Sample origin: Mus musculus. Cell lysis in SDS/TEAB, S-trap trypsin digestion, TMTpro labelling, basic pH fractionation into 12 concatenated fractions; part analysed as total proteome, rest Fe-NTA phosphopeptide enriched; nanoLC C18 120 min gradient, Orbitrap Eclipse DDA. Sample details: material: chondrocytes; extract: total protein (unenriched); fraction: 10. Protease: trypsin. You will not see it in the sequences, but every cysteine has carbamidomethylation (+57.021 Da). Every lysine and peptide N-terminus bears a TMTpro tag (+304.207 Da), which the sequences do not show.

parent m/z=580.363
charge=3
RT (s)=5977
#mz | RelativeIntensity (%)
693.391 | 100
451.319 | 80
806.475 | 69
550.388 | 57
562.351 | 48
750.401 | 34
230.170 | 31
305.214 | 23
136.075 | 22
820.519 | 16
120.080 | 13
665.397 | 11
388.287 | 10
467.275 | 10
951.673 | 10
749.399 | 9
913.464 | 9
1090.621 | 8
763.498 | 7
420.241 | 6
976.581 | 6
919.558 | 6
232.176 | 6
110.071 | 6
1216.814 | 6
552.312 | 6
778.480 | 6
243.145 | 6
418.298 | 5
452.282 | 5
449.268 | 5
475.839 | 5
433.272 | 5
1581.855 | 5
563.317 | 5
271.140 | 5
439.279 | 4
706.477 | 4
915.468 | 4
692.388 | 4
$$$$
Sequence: SGMIILGGGVVK
Assignment confidence: very likely
Alternatives: SGIMILGGGVVK (long shot)
Modified residues: only the fixed ones
Formula: C66[13C]14H141N15[15N]4O20S
Theoretical neutral mass: 1738.0672 Da
Bonds covered: 9 of 11
Protein: Deoxyhypusine synthase (Dhps, Q3TXU5)
Protein positions: 276-287
Measured neutral mass: 1738.067 Da
Interpreted peaks (top candidate): 451.319 is y1 +K; 550.388 is y2 +V; 706.477 is y4 +GV; 763.498 is y5 +G; 820.519 is y6 +G; 449.268 is b2 +SG; 693.391 is b4 +MI; 806.475 is b5 +I; 919.558 is b6 +L; 976.581 is b7 +G; 1090.621 is b9 +GG; 552.312 is a3; 665.397 is a4; 778.480 is a5; 271.140 is internal GGGV; 305.214 is whole tag